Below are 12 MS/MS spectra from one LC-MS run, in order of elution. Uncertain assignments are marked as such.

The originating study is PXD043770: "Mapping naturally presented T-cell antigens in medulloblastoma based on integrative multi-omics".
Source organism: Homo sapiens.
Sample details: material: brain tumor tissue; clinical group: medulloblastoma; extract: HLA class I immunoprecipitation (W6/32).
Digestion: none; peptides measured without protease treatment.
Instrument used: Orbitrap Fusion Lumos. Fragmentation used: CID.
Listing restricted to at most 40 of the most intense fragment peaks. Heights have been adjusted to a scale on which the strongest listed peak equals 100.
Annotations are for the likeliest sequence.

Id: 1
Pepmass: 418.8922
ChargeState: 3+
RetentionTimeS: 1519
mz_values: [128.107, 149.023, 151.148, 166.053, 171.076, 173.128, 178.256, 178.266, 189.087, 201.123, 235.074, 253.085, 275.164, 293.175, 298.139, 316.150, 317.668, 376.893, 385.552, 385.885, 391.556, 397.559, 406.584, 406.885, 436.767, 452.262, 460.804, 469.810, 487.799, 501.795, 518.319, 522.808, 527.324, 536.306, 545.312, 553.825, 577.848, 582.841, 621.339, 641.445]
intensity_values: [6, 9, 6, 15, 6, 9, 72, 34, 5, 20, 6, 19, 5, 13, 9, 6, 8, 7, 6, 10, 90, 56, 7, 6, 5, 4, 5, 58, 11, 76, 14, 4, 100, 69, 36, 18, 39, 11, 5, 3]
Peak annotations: 166.053 y1; 253.085 y2; 621.339 y5; 317.668 b5^2; 452.262 b7^2; 501.795 b8^2; 545.312 b9^2; 189.087 y2-CH4SO; 235.074 y2-H2O; 536.306 b9-H2O^2; 397.559 p-CH4SO^3
Call: SRFKDRIVSM[Oxidation] (90%)
Calculated monoisotopic mass: 1253.6550 Da; Precursor mass error: -0.2 ppm; Species: Homo sapiens; Precursor neutral mass: 1253.655 Da

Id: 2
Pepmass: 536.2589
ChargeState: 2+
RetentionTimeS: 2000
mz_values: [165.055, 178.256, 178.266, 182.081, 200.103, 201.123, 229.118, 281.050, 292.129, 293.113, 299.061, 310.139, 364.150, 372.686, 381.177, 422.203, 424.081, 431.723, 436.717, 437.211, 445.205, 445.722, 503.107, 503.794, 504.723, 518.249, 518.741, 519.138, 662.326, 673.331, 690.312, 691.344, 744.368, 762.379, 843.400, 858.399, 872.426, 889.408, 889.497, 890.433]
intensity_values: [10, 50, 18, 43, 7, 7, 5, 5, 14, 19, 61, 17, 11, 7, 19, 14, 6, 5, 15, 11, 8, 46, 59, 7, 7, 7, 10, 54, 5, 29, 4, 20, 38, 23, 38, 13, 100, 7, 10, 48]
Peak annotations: 182.081 y1; 310.139 y2; 381.177 y3; 843.400 y7; 422.203 y7^2; 229.118 b2; 691.344 b6; 762.379 b7; 890.433 b8; 445.722 b8^2; 292.129 y2-H2O; 293.113 y2-NH3; 364.150 y3-NH3; 673.331 b6-H2O; 744.368 b7-H2O; 372.686 b7-H2O^2; 872.426 b8-H2O; 436.717 b8-H2O^2; 437.211 b8-NH3^2; 201.123 a2; 200.103 AQ internal; 662.326 PHEVAQ internal
Call: EVPHEVAQY (99%)
Calculated monoisotopic mass: 1070.5033 Da; Precursor mass error: -0.0 ppm; Species: Homo sapiens; Precursor neutral mass: 1070.503 Da

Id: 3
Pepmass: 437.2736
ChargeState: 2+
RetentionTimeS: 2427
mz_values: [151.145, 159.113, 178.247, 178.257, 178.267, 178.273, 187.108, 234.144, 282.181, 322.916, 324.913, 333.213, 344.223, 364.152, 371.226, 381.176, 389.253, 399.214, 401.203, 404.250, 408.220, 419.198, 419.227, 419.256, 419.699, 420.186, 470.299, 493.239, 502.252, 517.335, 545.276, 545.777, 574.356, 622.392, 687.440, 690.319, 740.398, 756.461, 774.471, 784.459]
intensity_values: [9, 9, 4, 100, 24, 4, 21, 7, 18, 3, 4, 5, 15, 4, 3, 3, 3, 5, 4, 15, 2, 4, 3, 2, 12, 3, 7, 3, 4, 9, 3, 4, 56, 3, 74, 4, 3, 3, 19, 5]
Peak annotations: 234.144 y2; 333.213 y3; 404.250 y4; 517.335 y5; 574.356 y6; 687.440 y7; 344.223 y7^2; 774.471 y8; 187.108 b2; 470.299 b5; 756.461 y8-H2O; 282.181 b3-H2O; 622.392 b7-H2O; 159.113 a2; 371.226 SLGL internal
Call: VSLGLAVSK (50%); else VSLGIAVSK (50%)
The I/L forms fit the peaks equally well.
Precursor neutral mass: 872.533 Da

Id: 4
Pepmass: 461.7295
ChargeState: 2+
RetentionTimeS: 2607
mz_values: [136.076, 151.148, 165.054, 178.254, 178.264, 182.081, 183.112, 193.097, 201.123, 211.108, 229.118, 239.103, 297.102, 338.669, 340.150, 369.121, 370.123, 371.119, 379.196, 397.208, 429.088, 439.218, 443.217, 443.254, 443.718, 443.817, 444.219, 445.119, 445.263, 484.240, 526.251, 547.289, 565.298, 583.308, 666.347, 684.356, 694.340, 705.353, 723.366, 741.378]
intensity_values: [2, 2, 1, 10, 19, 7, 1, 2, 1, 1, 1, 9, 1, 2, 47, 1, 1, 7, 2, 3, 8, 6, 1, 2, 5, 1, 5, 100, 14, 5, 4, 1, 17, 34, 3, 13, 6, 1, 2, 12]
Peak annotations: 182.081 y1; 239.103 y2; 340.150 y3; 439.218 y4; 526.251 y5; 694.340 y7; 229.118 b2; 397.208 b4; 484.240 b5; 583.308 b6; 684.356 b7; 741.378 b8; 211.108 b2-H2O; 379.196 b4-H2O; 565.298 b6-H2O; 666.347 b7-H2O; 723.366 b8-H2O; 201.123 a2; 136.076 imm(Y)
Call: EVPASVTGY (99%)
Calculated monoisotopic mass: 921.4444 Da; Precursor mass error: +0.1 ppm; Species: Homo sapiens; Precursor neutral mass: 921.444 Da

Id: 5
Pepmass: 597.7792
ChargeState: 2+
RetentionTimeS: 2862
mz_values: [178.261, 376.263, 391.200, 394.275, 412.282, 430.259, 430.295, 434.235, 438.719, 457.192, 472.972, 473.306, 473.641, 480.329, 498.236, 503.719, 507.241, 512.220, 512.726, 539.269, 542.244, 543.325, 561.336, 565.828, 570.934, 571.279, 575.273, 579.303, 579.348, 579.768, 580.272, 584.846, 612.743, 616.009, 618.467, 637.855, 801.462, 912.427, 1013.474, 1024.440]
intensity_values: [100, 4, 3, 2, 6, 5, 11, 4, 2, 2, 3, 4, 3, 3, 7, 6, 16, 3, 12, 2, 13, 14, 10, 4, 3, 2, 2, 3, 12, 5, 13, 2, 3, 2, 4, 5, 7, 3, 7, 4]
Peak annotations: 457.192 y4; 1024.440 y9; 912.427 b9; 1013.474 b10
Call: GLFFLCGSSTY (90%)
Calculated monoisotopic mass: 1193.5427 Da; Precursor mass error: +1.0 ppm; Precursor neutral mass: 1193.544 Da

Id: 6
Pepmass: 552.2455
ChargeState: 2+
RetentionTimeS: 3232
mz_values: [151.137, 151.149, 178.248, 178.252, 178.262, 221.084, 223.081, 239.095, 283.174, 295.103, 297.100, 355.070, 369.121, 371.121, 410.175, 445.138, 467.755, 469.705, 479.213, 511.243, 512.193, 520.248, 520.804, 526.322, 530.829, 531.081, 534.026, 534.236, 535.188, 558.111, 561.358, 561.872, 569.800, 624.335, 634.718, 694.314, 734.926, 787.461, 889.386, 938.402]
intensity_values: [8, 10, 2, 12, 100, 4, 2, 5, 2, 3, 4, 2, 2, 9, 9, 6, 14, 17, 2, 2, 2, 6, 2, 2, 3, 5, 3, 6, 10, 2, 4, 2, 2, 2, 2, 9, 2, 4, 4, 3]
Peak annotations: 410.175 y3; 889.386 y7; 694.314 b6; 938.402 b8; 469.705 b8^2; 520.248 p-CH4SO^2
Call: DVNDHIPM[Oxidation]F (90%)
Calculated monoisotopic mass: 1102.4753 Da; Precursor mass error: +1.0 ppm; Species: Homo sapiens; Precursor neutral mass: 1102.476 Da

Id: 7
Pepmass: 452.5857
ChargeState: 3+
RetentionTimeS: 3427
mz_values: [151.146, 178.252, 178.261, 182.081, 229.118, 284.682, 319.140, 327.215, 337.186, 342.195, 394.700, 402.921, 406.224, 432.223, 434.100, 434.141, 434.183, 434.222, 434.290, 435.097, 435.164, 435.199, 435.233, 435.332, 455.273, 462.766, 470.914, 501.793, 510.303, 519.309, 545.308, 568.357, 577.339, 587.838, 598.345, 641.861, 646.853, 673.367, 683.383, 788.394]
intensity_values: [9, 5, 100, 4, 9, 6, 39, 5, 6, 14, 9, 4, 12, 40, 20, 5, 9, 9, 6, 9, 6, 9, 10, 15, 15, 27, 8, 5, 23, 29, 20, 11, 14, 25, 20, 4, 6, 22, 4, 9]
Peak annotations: 182.081 y1; 319.140 y2; 432.223 y3; 545.308 y4; 673.367 y5; 337.186 y5^2; 788.394 y6; 394.700 y6^2; 327.215 b3; 455.273 b4; 568.357 b5; 284.682 b5^2; 683.383 b6; 342.195 b6^2; 406.224 b7^2; 462.766 b8^2; 519.309 b9^2; 587.838 b10^2; 510.303 b9-H2O^2; 229.118 LD internal
Call: RVAQLDQLLHY (99%)
Calculated monoisotopic mass: 1354.7357 Da; Precursor mass error: -0.3 ppm; Species: Homo sapiens; Precursor neutral mass: 1354.735 Da

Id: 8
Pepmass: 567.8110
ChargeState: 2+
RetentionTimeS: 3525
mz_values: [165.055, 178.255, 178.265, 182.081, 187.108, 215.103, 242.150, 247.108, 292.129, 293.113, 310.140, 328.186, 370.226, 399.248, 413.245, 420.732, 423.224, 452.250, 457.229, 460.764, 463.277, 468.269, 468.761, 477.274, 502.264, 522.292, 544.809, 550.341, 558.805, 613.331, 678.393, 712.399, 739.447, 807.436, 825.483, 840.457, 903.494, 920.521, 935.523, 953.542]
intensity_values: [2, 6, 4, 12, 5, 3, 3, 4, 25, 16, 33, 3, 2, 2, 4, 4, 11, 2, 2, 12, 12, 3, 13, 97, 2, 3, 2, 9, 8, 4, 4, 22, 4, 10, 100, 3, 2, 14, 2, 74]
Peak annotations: 182.081 y1; 310.140 y2; 423.224 y3; 522.292 y4; 678.393 y5; 807.436 y6; 920.521 y7; 460.764 y7^2; 215.103 b2; 328.186 b3; 457.229 b4; 613.331 b5; 712.399 b6; 825.483 b7; 413.245 b7^2; 953.542 b8; 477.274 b8^2; 292.129 y2-H2O; 293.113 y2-NH3; 903.494 y7-NH3; 452.250 y7-NH3^2; 935.523 b8-H2O; 468.269 b8-H2O^2; 468.761 b8-NH3^2; 187.108 a2; 558.805 p-H2O^2; 242.150 IQ internal
Call: DVIERVIQY (99%)
Calculated monoisotopic mass: 1133.6081 Da; Precursor mass error: -0.6 ppm; Species: Homo sapiens; Precursor neutral mass: 1133.607 Da

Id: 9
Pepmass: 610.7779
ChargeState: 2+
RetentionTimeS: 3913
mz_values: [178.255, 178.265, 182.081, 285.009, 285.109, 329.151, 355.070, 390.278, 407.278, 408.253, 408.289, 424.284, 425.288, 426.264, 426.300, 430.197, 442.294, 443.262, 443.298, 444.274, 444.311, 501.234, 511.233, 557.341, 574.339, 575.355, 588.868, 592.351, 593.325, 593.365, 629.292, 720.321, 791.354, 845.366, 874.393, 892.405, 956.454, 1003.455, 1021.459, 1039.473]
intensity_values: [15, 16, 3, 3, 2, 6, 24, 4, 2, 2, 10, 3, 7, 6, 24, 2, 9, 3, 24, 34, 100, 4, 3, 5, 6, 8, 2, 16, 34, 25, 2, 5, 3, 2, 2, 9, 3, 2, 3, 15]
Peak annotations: 182.081 y1; 329.151 y2; 430.197 y3; 501.234 y4; 629.292 y5; 845.366 y7; 720.321 b6; 791.354 b7; 892.405 b8; 1039.473 b9; 874.393 b8-H2O; 1021.459 b9-H2O
Call: EVFTDQATFY (90%)
Calculated monoisotopic mass: 1219.5397 Da; Precursor mass error: +1.3 ppm; Species: Homo sapiens; Precursor neutral mass: 1219.541 Da

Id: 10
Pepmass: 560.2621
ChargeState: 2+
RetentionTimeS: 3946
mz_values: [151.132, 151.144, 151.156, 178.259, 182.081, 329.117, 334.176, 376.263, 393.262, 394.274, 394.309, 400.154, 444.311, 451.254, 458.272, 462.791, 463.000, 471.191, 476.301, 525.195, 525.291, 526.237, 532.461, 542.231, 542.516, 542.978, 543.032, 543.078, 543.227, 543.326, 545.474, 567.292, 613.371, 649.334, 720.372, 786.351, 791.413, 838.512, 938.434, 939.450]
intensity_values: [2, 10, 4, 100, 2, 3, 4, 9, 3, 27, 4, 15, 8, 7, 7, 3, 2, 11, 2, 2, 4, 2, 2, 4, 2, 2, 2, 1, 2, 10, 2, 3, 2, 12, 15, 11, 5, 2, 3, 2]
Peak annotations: 182.081 y1; 329.117 y2; 400.154 y3; 471.191 y4; 542.231 y5; 786.351 y7; 334.176 b3; 649.334 b6; 720.372 b7; 791.413 b8
Call: AVYPFAAAM[Oxidation]Y (99%)
Calculated monoisotopic mass: 1118.5107 Da; Precursor mass error: -0.9 ppm; Species: Homo sapiens; Precursor neutral mass: 1118.510 Da

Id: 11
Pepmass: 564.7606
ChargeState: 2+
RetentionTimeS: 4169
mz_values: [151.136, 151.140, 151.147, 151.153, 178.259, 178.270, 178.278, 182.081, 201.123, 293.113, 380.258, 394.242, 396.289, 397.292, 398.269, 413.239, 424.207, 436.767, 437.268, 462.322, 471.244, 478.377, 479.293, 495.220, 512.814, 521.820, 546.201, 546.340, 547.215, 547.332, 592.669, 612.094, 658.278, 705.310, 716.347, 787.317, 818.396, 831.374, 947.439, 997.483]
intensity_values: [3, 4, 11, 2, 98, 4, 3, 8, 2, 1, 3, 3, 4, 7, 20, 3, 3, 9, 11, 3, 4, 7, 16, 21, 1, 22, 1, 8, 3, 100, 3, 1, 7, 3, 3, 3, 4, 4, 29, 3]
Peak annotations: 182.081 y1; 424.207 y3; 658.278 y5; 787.317 y6; 471.244 b4; 705.310 b6; 818.396 b7; 947.439 b8; 293.113 y2-H2O; 201.123 a2
Call: DLIESM[Oxidation]LEY (90%)
Calculated monoisotopic mass: 1127.5056 Da; Precursor mass error: +0.9 ppm; Species: Homo sapiens; Precursor neutral mass: 1127.507 Da

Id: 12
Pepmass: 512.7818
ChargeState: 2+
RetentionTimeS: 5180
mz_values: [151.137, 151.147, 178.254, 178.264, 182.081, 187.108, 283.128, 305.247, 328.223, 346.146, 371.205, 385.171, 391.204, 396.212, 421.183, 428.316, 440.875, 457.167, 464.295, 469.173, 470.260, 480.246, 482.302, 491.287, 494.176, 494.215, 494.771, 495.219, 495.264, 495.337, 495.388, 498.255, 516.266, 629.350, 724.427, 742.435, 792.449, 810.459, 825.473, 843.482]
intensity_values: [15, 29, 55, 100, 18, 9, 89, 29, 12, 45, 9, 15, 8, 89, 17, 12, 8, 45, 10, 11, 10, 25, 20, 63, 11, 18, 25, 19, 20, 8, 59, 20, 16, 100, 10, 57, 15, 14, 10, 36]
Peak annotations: 182.081 y1; 283.128 y2; 396.212 y3; 810.459 y7; 516.266 b5; 629.350 b6; 742.435 b7; 843.482 b8; 491.287 y4-H2O; 792.449 y7-H2O; 385.171 b4-H2O; 498.255 b5-H2O; 724.427 b7-H2O; 825.473 b8-H2O; 187.108 a2; 328.223 LLT internal
Call: DVTSILLTY (99%)
Calculated monoisotopic mass: 1023.5488 Da; Precursor mass error: +0.2 ppm; Species: Homo sapiens; Precursor neutral mass: 1023.549 Da